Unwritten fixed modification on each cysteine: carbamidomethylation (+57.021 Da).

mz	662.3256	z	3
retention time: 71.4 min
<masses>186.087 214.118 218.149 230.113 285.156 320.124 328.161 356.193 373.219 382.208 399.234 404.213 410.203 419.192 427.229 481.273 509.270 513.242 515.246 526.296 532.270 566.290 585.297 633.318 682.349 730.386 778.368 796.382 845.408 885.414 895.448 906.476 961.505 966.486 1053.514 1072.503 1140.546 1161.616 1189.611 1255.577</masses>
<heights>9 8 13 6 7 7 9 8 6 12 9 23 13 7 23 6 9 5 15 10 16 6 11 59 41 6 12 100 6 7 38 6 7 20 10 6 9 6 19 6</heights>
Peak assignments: 218.15 y(2) +AK | 404.21 y(4) +GE | 532.27 y(5) +Q | 633.32 y(6) +T | 796.38 y(7) +Y | 895.45 y(8) +V | 966.49 y(9) +A | 1053.51 y(10) +S | 1140.55 y(11) +S | 1255.58 y(12) +D | 214.12 b(3) +AAA | 328.16 b(4) +N | 427.23 b(5) +V | 526.30 b(6) +V | 730.39 b(8) +GF | 845.41 b(9) +D | 515.25 y(5)-NH3 | 778.37 y(7)-H2O | 410.20 b(5)-NH3 | 509.27 b(6)-NH3 | 566.29 b(7)-NH3 | 1072.50 b(12)-H2O | 399.23 a(5) | 186.09 AN internal | 230.11 TQ internal | 285.16 ANV internal | 320.12 GFD internal | 356.19 AANV internal | 419.19 VGFD internal
Potential peptides:
1) AAANVVGFDSSAVYTQGEAK - 99%
Calculated monoisotopic mass: 1983.9538 Da; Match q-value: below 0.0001; Stretches of unproven order: G7-F8, G17-E18, A19-K20

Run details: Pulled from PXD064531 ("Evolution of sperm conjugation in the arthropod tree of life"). The sample: organism: Cuerna striata; material: spermatostyles (pooled from several males); extract: SDS-PAGE gel slice, in-gel tryptic digest; fraction: gel slice 2. Proteins were proteolysed with trypsin. The instrument in this experiment was Orbitrap Fusion Lumos.